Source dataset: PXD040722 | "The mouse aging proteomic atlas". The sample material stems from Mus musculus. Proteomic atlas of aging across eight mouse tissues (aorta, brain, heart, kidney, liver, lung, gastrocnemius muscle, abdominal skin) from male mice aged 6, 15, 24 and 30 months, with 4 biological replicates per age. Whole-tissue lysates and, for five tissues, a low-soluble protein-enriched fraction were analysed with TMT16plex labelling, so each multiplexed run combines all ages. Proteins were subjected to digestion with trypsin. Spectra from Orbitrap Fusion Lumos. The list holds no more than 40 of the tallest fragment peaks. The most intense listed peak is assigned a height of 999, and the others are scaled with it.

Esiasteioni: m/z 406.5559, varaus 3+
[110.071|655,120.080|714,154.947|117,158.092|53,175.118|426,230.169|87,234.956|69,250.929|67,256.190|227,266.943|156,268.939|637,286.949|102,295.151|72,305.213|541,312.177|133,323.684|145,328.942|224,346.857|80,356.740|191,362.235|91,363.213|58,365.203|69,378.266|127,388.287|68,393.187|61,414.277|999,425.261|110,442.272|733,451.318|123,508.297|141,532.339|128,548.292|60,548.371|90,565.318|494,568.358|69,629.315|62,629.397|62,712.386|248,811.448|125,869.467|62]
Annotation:
ion	m/z
immonium H	110.071
immonium F	120.080
y1-NH3	158.092
y1	175.118
y2-NH3	295.151
whole tag	305.213
y2	312.177
b3 2+	323.684
a1	414.277
y3	425.261
b1	442.272
y4-CH4SO	508.297
y5-CH4SO	565.318
y5	629.315
y6-CH4SO	712.386
Hits:
1. [TMTpro]-HFGM[Oxidation]LHR - 99%
Formula: C48[13C]7H85N15[15N]2O12S; Precursor error: -0.1 ppm; Intensity explained: 64%; Cleavages seen: 6 of 6